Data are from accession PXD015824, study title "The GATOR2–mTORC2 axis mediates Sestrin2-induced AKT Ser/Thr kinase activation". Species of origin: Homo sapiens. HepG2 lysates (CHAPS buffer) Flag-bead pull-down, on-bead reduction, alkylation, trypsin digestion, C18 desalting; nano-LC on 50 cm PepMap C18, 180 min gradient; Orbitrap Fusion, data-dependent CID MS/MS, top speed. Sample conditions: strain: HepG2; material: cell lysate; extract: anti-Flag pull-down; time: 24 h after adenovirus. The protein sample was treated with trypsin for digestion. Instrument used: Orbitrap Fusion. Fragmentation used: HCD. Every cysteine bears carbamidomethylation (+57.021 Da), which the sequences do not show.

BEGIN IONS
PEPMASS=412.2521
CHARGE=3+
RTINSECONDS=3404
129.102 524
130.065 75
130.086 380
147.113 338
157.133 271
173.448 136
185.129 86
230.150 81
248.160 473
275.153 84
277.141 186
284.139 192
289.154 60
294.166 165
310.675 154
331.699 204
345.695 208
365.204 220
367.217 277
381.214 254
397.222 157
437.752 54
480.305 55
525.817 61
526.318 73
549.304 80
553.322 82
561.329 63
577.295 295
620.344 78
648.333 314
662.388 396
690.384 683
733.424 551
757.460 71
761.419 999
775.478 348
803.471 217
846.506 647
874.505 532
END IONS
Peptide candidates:
1. LAHRPWLITK, 0.99
Mods: none; Elemental formula: C59H95N17O12; Monoisotopic mass: 1233.7346 Da; Matched intensity: 61%; Cleavages seen: 7 of 9; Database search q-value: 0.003; Observed mass: 1233.734 Da; Residues the ladder does not order: H3-R4, P5-W6
Explained peaks:
y1-H2O: 129.10
y1-NH3: 130.09
y1: 147.11
a2: 157.13
b2: 185.13
y2-H2O: 230.15
y2: 248.16
int AHR: 365.20
b6++: 381.21
int PWL: 397.22
b7++: 437.75
y8++: 525.82
y8++ 13C: 526.32
int RPWL: 553.32
y9++: 561.33
int HRPW: 577.30
a6: 733.42
y6: 757.46
b6: 761.42
a7: 846.51
b7: 874.51